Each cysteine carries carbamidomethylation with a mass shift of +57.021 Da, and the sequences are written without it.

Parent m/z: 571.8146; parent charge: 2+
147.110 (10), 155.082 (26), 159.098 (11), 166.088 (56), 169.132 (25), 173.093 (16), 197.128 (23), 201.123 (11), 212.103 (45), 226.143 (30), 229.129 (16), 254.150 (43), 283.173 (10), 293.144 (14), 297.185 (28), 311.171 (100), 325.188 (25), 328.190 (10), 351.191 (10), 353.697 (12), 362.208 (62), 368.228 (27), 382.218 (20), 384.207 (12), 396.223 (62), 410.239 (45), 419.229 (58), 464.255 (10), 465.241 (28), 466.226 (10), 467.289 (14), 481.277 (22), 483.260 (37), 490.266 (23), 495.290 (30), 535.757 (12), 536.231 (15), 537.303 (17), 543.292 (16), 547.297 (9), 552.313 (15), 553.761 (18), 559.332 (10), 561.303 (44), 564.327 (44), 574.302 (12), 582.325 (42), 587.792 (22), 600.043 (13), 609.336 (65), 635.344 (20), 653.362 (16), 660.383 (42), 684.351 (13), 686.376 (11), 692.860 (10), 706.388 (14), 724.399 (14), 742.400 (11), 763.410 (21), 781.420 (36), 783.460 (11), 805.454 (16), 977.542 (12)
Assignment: ATPNVVAAGPVF
Assignment confidence: 99%
Mods: none; Formula: C53H83N13O15; Calculated monoisotopic mass: 1141.6132 Da; Precursor error: +1.3 ppm; Cleavages seen: 7 of 11; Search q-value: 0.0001; Protein's organism: Toxoplasma gondii
Fragment assignments: 311.171 = internal PNV; 362.208 = y3; 419.229 = y4; 166.088 = y1; 410.239 = internal PNVV; 561.303 = y6; 254.150 = internal GPV; 582.325 = b6; 483.260 = b5; 781.420 = b9; 465.241 = b5-H2O; 155.082 = b2-H2O; 325.188 = internal AGPV; 490.266 = y5; 481.277 = internal PNVVA; 763.410 = b9-H2O; 653.362 = b7; 173.093 = b2; 552.313 = internal PNVVAA; 724.399 = b8; 706.388 = b8-H2O; 977.542 = b11; 466.226 = b5-NH3

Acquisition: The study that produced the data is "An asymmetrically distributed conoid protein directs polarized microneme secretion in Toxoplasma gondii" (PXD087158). Species of origin: Toxoplasma gondii ME49. Protease: trypsin.